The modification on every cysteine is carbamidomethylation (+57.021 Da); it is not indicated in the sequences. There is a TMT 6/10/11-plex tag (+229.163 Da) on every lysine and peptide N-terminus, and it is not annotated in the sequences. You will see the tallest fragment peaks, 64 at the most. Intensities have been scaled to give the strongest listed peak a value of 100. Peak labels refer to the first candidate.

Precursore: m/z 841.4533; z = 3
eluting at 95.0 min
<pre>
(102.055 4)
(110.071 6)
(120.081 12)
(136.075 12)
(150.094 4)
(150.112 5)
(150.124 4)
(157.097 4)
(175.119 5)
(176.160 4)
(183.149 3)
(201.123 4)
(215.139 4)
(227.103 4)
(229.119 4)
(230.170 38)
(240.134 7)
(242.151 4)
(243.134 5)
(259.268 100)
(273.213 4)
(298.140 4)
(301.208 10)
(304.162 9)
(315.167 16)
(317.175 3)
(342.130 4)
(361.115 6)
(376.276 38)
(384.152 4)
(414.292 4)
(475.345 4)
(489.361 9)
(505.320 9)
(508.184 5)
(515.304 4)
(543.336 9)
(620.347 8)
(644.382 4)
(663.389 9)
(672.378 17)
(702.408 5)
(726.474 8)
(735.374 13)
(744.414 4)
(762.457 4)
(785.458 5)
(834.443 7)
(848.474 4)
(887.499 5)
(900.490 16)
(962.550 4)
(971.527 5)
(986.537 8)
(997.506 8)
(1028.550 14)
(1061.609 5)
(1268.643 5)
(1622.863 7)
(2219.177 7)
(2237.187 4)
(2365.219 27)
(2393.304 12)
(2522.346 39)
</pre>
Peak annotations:
imm E	102.055
imm F	120.081
cleaved tag	230.170
a1	273.213
b1	301.208
y2	304.162
b2	414.292
b3	543.336
a4	644.382
b4	672.378
b5	785.458
b6	900.490
b7	971.527
b8	1028.550
y8	1268.643
y12	1622.863
b16	2219.177
parent	2522.346
Possible sequences:
1. ALEEIDAGLLSFEKEDRE (0.99)
Calculated monoisotopic mass: 2521.3317 Da; Precursor error: +2.5 ppm; Matched intensity: 33%; Bond coverage: 10 of 17; From protein: DNA-directed RNA polymerase subunit omega (rpoZ, O35011); Measured neutral mass: 2521.338 Da; Order taken from the database: S11-D16, R17-E18

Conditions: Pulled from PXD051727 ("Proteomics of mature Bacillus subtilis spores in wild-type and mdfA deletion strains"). Sample organism: Bacillus subtilis PY79. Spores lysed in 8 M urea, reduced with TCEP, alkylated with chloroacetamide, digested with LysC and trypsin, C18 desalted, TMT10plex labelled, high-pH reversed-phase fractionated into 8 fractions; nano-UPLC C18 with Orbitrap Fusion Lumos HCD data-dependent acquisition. Sample conditions: strain: PY79; material: mature spores; extract: high pH reversed-phase peptide fraction; fraction: 1. Protease for the digest: trypsin.